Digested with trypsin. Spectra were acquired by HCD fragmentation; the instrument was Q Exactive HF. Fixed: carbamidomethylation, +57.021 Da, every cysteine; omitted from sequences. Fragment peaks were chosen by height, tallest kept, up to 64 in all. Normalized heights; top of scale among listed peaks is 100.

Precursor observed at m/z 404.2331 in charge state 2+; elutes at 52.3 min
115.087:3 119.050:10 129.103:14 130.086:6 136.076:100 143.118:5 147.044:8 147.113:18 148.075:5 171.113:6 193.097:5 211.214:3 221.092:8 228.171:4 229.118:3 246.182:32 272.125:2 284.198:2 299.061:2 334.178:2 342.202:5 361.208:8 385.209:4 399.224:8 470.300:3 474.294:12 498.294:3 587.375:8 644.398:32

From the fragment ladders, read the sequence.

Converting the precursor at m/z 404.2331 (2+) to neutral mass gives 806.452 Da.

Starting from water plus a proton (19.018), the y series reads from the C-terminus:
y1 147.113: +128.095 = K
y2 246.182: +99.069 = V
y3 361.208: +115.026 = D
y4 474.294: +113.086 = L/I
y5 587.375: +113.081 = L/I
y6 644.398: +57.023 = G
How far from the last y ion to MH+? 163.06 = Y

b series read N-terminus first; origin at a proton (1.007):
b2 221.092: +220.085 = a gap that may be G + Y (this step gives no order)
b3 334.178: +113.086 = L/I

The matched peptide reads YGILDVK and has a calculated mass of 806.454 Da. Telling L from I takes more than these masses.

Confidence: 0.99
Fragment annotation:
mz,ion
129.103,y1-H2O
130.086,y1-NH3
136.076,immonium Y
143.118,int. GI-CO
147.113,y1
171.113,int. GI
193.097,a2
221.092,b2
228.171,y2-H2O
229.118,int. LD
246.182,y2
284.198,int. GIL
334.178,b3
342.202,int. ILD
361.208,y3
399.224,int. GILD
474.294,y4
587.375,y5
644.398,y6